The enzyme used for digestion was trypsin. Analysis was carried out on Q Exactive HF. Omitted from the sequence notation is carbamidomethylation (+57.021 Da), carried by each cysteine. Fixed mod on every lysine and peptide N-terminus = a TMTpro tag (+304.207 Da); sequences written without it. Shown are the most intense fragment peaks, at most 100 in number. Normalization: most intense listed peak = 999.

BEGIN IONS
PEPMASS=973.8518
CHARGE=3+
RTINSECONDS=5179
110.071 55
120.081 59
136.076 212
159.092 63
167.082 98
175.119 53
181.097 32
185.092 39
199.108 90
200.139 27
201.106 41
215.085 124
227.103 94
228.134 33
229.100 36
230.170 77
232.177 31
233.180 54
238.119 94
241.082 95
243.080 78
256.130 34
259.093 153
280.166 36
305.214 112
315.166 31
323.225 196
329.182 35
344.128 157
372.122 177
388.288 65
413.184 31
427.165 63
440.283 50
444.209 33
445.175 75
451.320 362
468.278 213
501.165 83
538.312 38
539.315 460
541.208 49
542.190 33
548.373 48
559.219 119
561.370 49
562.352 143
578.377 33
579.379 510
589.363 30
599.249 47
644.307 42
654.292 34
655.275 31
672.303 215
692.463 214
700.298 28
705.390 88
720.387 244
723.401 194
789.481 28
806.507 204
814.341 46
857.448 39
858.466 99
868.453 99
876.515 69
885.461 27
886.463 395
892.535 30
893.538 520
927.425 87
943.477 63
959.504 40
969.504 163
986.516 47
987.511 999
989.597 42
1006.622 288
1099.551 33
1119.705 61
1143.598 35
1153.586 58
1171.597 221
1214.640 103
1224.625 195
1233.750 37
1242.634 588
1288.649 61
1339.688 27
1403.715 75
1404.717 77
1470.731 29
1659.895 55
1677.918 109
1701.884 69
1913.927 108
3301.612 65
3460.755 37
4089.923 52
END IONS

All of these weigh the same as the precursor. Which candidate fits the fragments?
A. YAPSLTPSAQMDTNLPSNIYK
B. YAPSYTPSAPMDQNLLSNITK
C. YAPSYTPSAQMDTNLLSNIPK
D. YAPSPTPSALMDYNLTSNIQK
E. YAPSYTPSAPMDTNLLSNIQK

Pick E, YAPSYTPSAPMDTNLLSNIQK.

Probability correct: 99%
Peaks accounted for:
immonium Y	136.076
internal-PS-H2O	167.082
internal-TP-H2O	181.097
internal-PS	185.092
internal-TP	199.108
internal-NL-CO	200.139
internal-PM-CO	201.106
internal-NL	228.134
internal-PM	229.100
internal-APS-H2O	238.119
internal-APS	256.130
whole tag	305.214
internal-LSN	315.166
internal-TNL	329.182
internal-PMD	344.128
a1	440.283
internal-DTNL	444.209
internal-PMDT	445.175
y1	451.320
b1	468.278
b2	539.315
internal-PMDTN	559.219
y2-H2O	561.370
y2-NH3	562.352
y2	579.379
internal-PSAPMD	599.249
internal-PMDTNL	672.303
y3	692.463
b4-H2O	705.390
b4	723.401
y4-NH3	789.481
y4	806.507
a5	858.466
b5-H2O	868.453
y5-NH3	876.515
b5	886.463
y5	893.538
b6-H2O	969.504
b6	987.511
y6-NH3	989.597
y6	1006.622
y7	1119.705
a8	1143.598
b8-H2O	1153.586
b8	1171.597
a9	1214.640
b9-H2O	1224.625
y8	1233.750
b9	1242.634
b10	1339.688
b11	1470.731
y12-H2O	1659.895
y12	1677.918
b15	1913.927